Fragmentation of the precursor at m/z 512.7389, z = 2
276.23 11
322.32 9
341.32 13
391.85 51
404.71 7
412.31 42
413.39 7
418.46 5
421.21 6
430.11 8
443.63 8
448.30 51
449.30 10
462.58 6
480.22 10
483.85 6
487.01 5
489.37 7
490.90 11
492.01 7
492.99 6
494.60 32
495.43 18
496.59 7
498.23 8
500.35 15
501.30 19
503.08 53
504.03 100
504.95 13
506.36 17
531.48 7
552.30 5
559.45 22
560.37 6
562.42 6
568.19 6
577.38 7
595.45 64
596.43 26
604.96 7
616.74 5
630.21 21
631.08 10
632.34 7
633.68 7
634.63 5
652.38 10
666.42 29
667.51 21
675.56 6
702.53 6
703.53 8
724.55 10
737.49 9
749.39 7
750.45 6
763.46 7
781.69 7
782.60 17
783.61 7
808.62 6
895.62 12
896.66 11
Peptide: ESAAAFGDTR, probability 99%
Mods: none | Chemical formula: C42H65N13O17 | Monoisotopic mass: 1023.4621 Da | Mass error: +1.1 ppm | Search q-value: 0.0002 | Observed mass: 1023.463 Da
Explained peaks:
m/z 276.23: y2+
m/z 341.32: b4-H2O+
m/z 412.31: b5-H2O+
m/z 413.39: b5-H2O+ isotope
m/z 448.30: y4+
m/z 449.30: y4+ isotope
m/z 504.03: precursor-H2O++
m/z 595.45: y5+
m/z 596.43: y5+ isotope
m/z 666.42: y6+
m/z 737.49: y7+
m/z 749.39: b8+
m/z 808.62: y8+
m/z 895.62: y9+

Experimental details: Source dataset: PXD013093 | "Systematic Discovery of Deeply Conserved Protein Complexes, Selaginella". Sample source (organism): Selaginella moellendorffii. The sample: run type: fraction series; material: green tissue; extract: native protein extract, size exclusion chromatography; fraction: SEC fraction 05. The proteins underwent trypsin digestion. MS used: Orbitrap Fusion Lumos. The fragment scans are low resolution (about ±0.5 m/z).